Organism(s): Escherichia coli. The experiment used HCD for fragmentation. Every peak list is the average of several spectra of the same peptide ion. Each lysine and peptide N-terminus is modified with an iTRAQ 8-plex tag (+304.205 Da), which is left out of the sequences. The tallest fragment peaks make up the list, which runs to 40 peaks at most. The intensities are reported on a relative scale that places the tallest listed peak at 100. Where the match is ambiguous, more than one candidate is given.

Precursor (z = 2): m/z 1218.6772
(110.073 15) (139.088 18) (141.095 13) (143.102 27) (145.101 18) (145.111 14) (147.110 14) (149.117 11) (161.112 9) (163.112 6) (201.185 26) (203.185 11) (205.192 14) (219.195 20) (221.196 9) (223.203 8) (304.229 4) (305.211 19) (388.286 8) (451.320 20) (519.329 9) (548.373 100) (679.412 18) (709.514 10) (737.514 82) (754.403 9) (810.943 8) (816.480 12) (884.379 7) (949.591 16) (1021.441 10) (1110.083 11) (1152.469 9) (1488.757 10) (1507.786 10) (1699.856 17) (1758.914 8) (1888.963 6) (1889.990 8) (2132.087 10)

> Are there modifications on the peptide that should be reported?
None to report.

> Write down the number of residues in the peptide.
12 residues long.

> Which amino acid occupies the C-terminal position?
Lysine, written K.

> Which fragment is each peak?
548.37,y2+
737.51,b1+
451.32,y1+
305.21,whole tag
679.41,y3+
1699.86,y11+
949.59,b3+
110.07,imm(H)
816.48,y4+
1507.79,b7+
709.51,a1+
754.40,b7++
810.94,b8++
1889.99,b10+ isotope
1888.96,b10+

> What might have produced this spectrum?
KPDHYEEIHMPK (99%)

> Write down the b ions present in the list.
b1, b3, b7, b8 and b10.

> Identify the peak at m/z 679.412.
Identity of m/z 679.412: y3+ - the last 3 residues (MPK), charge 1+.